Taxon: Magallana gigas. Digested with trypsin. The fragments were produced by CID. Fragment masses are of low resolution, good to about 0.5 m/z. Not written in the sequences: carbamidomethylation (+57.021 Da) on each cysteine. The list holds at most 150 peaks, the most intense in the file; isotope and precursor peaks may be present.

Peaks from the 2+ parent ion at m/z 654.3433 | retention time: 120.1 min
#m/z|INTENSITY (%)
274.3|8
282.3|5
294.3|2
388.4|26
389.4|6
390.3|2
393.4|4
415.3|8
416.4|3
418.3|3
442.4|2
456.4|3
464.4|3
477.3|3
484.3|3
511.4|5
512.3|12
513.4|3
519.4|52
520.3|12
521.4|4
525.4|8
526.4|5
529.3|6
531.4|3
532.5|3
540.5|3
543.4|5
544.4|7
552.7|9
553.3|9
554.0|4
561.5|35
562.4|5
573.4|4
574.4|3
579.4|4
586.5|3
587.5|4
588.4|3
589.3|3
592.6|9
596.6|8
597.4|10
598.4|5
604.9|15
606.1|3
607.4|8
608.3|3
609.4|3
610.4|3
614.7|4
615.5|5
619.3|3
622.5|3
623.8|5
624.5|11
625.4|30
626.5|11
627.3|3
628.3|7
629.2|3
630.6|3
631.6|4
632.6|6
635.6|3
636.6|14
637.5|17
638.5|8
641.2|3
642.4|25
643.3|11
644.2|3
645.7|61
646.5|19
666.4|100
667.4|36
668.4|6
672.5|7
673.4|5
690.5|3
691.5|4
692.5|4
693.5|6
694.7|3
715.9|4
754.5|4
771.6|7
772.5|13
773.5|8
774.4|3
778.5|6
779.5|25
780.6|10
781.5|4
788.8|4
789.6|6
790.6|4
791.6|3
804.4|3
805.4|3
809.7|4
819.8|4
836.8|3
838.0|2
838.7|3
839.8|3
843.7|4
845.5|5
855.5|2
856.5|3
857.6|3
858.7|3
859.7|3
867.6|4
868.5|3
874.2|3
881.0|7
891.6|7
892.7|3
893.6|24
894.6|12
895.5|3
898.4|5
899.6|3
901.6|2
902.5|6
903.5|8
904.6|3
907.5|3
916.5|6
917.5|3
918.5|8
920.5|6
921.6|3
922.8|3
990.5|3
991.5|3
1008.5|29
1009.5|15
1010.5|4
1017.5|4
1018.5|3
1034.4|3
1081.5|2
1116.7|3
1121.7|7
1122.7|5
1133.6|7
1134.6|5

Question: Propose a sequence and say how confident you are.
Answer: VSIDNLFMNVR, 99%

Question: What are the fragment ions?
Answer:
- y5, 666.4
- precursor-H2O^2, 645.7
- y4, 519.4
- y5+i, 667.4
- y9^2, 561.5
- b6-NH3, 625.4
- y8, 1008.5
- y3, 388.4
- y6, 779.5
- b6, 642.4
- y7, 893.6
- y10^2, 604.9
- y8+i, 1009.5
- b7-NH3, 772.5
- y7+i, 894.6
- y4+i, 520.3
- b5-NH3, 512.3
- b6-H2O, 624.5
- b6+i, 643.3
- b6-NH3+i, 626.5
- y6+i, 780.6
- b4, 415.3
- b7-NH3+i, 773.5
- b8-NH3, 903.5
- y2, 274.3
- b10, 1133.6
- y9, 1121.7
- b7, 789.6
- b8, 920.5
- b8-H2O, 902.5
- b5, 529.3
- y3+i, 389.4
- b5-H2O, 511.4
- b3-H2O, 282.3
- b10+i, 1134.6
- y9+i, 1122.7
- b7+i, 790.6
- b8+i, 921.6
- b8-NH3+i, 904.6
- b4+i, 416.4
- b5-NH3+i, 513.4

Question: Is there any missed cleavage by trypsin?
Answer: None were missed.

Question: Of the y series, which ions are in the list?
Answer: y2, y3, y4, y5, y6, y7, y8, y9 and y10.

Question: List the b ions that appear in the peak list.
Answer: b4, b5, b6, b7, b8 and b10.